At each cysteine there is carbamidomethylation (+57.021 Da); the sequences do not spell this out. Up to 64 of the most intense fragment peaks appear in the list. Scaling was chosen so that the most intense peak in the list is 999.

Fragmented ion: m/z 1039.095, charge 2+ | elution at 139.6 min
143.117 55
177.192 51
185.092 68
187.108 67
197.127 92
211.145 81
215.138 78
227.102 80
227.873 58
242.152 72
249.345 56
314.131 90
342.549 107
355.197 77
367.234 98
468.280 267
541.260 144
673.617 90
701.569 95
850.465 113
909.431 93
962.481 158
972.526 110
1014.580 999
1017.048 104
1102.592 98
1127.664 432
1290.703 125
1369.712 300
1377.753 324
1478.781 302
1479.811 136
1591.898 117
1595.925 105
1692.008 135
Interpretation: IGITTLTSYIPESVQITLK
Est. probability: 0.90
Modifications: none; Calculated monoisotopic mass: 2076.1718 Da; Backbone bonds with an ion: 5 of 18; Neutral mass: 2076.175 Da; Residues the ladder does not order: I1-T5, S8-Y9, P11-K19
Fragment assignments: y9 = 1014.580, y10 = 1127.664, y12 = 1377.753, y13 = 1478.781, y14 = 1591.898, b4-H2O = 367.234, b5-H2O = 468.280, a2 = 143.117, internal SV = 187.108, internal IT-H2O = 197.127, internal IP = 211.145, internal IT = 215.138, internal PE = 227.102, internal QI = 242.152, internal PES = 314.131, internal PESVQ = 541.260

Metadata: The biological material was derived from Mytilus edulis. Experimental condition: material: digestive gland mitochondria; extract: phosphoprotein enrichment; treatment: normoxic control. The sample was digested using trypsin. Acquisition instrument: Q Exactive.